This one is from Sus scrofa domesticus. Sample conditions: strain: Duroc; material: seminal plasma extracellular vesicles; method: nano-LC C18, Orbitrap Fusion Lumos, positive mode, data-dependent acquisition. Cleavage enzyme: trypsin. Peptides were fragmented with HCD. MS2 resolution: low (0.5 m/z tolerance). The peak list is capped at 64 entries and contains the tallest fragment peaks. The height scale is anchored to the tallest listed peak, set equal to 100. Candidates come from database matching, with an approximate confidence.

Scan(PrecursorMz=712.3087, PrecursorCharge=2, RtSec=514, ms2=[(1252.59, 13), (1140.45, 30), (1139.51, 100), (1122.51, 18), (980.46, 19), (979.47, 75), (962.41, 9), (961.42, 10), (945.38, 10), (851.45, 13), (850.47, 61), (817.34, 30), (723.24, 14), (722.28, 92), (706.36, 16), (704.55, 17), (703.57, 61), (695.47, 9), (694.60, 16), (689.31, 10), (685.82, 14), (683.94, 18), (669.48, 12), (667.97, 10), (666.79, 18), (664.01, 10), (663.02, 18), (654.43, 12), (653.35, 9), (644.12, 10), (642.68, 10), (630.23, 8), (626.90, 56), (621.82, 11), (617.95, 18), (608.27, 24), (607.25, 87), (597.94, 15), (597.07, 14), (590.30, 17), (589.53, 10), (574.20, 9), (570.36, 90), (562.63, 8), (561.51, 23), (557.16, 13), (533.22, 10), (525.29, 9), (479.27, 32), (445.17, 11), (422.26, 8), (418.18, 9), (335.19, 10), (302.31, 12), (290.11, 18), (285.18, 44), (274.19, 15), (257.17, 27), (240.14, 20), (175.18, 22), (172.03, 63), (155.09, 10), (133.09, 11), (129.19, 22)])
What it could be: {"GNIC(+57.02)EKDQGSC(+57.02)R": 0.99}
Mods: carbamidomethylation on C4 and carbamidomethylation on C11; Molecular formula: C53H90N20O22S2; Bond coverage: 11 of 11; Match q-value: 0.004; Neutral mass: 1422.603 Da; Specificity: one end was not made by the enzyme; Stretches of unproven order: none
Labelled peaks: 1139.51 = y9, 722.28 = y6, 570.36 = y9^2, 607.25 = y5, 979.47 = y8, 172.03 = b2, 703.57 = p-18^2, 850.47 = y7, 626.90 = y10^2, 285.18 = b3, 479.27 = y4, 817.34 = b7, 1140.45 = y9+i, 257.17 = a3, 608.27 = y5+i, 175.18 = y1, 980.46 = y8+i, 683.94 = y11^2, 1122.51 = y9-17, 590.30 = y5-17, 723.24 = y6+i, 1252.59 = y10, 851.45 = y7+i, 557.16 = b5-17, 445.17 = b4, 335.19 = y2, 961.42 = y8-18, 945.38 = b8, 155.09 = b2-17, 574.20 = b5, 422.26 = y3